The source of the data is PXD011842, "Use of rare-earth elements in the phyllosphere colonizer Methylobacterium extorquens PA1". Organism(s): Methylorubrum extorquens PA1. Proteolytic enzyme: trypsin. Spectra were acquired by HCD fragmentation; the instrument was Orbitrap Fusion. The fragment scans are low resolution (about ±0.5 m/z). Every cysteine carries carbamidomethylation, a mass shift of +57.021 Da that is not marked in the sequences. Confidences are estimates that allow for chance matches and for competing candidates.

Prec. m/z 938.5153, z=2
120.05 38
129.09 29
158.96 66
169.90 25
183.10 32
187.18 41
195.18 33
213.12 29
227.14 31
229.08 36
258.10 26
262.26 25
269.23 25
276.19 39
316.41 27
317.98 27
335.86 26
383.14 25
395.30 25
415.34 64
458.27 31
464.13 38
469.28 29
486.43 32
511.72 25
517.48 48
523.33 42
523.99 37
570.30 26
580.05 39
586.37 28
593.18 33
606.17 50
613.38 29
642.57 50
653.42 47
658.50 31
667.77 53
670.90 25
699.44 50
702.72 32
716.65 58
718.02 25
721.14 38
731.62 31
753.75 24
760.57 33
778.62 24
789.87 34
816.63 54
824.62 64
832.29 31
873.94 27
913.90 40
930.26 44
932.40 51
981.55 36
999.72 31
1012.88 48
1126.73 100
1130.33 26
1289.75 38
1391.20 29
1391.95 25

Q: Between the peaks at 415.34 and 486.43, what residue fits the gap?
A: The step is 71.09; alanine (A) has residue mass 71.04 and matches it.

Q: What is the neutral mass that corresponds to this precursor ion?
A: (m/z − 1.00728) × 2 = 1875.016 Da.

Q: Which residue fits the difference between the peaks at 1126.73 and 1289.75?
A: Spacing 163.02 -> tyrosine (Y), residue mass 163.06.

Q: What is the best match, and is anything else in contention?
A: LDWATYNPVSLVLKEK, 99%

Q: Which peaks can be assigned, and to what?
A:
* 129.09 = y1-H2O
* 158.96 = immonium W
* 229.08 = b2
* 258.10 = y2-H2O
* 276.19 = y2
* 415.34 = b3
* 458.27 = y8(2+) or a4
* 469.28 = b4-NH3
* 486.43 = b4
* 517.48 = y4
* 570.30 = b5-NH3
* 731.62 = y13(2+)
* 816.63 = y7
* 824.62 = y14(2+)
* 1012.88 = y9
* 1126.73 = y10
* 1289.75 = y11

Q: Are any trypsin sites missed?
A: The peptide has 1, after K14.

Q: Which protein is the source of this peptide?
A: Putative aliphatic sulfonates-binding protein (KEC54_01430, A0AAX3WFX3), residues 34 to 49; the same sequence is also encoded elsewhere (other genes: 2).

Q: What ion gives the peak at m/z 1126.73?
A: m/z 1126.73 corresponds to y10, i.e. the last 10 residues (NPVSLVLKEK), charge 1+.